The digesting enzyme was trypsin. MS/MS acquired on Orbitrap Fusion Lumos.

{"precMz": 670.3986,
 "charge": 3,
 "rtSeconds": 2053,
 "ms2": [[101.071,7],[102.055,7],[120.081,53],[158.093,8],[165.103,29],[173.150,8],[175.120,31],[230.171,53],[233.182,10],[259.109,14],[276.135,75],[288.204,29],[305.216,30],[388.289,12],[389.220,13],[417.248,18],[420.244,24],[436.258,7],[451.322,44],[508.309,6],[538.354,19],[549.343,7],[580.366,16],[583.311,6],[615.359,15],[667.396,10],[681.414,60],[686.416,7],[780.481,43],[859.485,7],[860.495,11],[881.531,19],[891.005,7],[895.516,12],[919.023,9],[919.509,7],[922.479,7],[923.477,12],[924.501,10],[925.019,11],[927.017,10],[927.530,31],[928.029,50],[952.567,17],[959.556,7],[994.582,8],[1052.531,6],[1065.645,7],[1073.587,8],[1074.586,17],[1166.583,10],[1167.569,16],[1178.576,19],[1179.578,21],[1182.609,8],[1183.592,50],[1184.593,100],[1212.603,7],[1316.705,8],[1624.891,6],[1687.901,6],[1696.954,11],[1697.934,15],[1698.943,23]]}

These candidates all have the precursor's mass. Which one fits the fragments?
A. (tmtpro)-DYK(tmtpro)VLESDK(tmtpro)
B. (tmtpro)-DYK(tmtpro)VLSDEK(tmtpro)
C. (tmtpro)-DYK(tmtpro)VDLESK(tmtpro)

C

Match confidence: 0.99
Marked peaks: E immonium = 102.055 | tag ion = 305.216 | b1+ = 420.244 | y1+ = 451.322 | b3++ = 508.309 | y2+ = 538.354 | b2+ = 583.311 | b5++ = 615.359 | y3+ = 667.396 | y4+ = 780.481 | y5+ = 895.516 | y6+ = 994.582